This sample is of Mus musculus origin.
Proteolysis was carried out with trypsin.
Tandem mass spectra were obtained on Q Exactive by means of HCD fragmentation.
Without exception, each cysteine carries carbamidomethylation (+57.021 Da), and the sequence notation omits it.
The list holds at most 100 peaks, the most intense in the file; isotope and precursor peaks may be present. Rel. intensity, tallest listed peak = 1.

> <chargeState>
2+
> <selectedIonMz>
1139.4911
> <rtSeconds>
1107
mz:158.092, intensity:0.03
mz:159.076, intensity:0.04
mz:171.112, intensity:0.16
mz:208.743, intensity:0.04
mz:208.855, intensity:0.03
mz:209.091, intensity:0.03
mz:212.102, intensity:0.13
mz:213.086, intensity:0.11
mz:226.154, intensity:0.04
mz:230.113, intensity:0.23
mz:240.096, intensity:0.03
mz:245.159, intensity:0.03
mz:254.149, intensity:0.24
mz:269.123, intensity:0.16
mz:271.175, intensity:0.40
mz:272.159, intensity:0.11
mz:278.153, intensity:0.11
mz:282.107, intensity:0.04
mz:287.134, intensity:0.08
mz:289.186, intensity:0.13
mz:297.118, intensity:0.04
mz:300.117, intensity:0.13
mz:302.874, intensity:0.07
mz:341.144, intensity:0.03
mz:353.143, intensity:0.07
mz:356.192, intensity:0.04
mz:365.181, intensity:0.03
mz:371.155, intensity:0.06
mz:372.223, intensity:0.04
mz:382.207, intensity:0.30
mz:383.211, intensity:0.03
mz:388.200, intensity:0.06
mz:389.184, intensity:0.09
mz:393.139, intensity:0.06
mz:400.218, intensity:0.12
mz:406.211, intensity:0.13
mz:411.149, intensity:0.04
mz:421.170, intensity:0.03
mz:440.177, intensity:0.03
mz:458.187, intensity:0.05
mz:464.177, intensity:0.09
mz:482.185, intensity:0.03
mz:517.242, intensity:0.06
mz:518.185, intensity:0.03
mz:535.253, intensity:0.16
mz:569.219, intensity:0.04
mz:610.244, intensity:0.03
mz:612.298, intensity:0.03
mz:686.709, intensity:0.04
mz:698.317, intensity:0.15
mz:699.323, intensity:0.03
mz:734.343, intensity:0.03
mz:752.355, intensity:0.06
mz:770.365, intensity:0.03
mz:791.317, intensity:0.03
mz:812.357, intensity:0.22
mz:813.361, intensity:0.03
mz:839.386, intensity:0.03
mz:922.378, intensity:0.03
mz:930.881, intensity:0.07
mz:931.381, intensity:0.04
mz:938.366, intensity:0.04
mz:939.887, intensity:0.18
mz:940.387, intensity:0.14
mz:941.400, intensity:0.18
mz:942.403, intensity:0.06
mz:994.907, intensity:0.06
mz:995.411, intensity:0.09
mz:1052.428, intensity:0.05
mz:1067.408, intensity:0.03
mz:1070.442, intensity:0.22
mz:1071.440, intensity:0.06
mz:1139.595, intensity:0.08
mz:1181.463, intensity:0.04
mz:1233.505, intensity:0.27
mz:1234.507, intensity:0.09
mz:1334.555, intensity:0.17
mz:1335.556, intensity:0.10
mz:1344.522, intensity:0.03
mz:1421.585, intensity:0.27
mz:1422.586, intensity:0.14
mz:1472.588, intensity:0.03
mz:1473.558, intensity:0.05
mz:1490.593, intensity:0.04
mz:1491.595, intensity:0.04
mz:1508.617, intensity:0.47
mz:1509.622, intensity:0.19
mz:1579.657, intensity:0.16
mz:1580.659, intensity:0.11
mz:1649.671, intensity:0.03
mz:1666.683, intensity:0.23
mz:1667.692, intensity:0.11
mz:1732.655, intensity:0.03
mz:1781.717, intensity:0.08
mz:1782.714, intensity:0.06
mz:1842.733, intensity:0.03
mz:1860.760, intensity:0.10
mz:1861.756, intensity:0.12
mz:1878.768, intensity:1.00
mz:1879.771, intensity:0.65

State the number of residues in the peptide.
Its length is 20 residues.

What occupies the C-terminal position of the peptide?
K, lysine.

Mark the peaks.
y2 at 278.153, y3 at 406.211, y4 at 535.253, y5 at 698.317, y6 at 812.357, y7 at 941.400, y8 at 1070.442, y9 at 1233.505, y10 at 1334.555, y11 at 1421.585, y12 at 1508.617, y13 at 1579.657, y14 at 1666.683, y15 at 1781.717, y16 at 1878.768, y16^2+ at 939.887, b2 at 171.112, b3 at 272.159, b4 at 400.218, b6 at 612.298, b8 at 770.365, y3-18 at 388.200, y3-17 at 389.184, y4-18 at 517.242, y8-18 at 1052.428, y12-17 at 1491.595, y14-17 at 1649.671, y16-18 at 1860.760, y16-18^2+ at 930.881, y17-18^2+ at 994.907, y17-17^2+ at 995.411, b3-18 at 254.149, b4-18 at 382.207, b8-18 at 752.355, b9-18 at 839.386, a4 at 372.223, internal GT at 159.076, internal TQ-18 at 212.102, internal PD at 213.086, internal TQ at 230.113, internal GTQ-18 at 269.123, internal PDS-18 at 282.107, internal GTQ at 287.134, internal PDS at 300.117, internal QPD at 341.144, internal PDSA at 371.155, internal YEQ at 421.170, internal PDSAS at 458.187, b4-18 M+1 at 383.211, y5 M+1 at 699.323, y6 M+1 at 813.361, y16-18^2+ M+1 at 931.381, y16^2+ M+1 at 940.387, y7 M+1 at 942.403, y8 M+1 at 1071.440, y9 M+1 at 1234.507, y10 M+1 at 1335.556, y11 M+1 at 1422.586, y12 M+1 at 1509.622, y13 M+1 at 1580.659, y14 M+1 at 1667.692, y15 M+1 at 1782.714, y16-18 M+1 at 1861.756, y16 M+1 at 1879.771

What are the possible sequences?
LGTQPDSASSTYQ(deam)ENYEQMK
Estimated probability: 99%
Not ruled out: nothing close

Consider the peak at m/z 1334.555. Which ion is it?
The identity of the m/z 1334.555 peak is y10: the last 10 residues (TYQENYEQMK), charge 1+.

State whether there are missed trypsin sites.
The peptide contains none.

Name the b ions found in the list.
b2, b3, b4, b6 and b8.

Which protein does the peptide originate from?
Methylcrotonoyl-CoA carboxylase beta chain, mitochondrial (Mccc2, Q3ULD5), residues 31 to 50.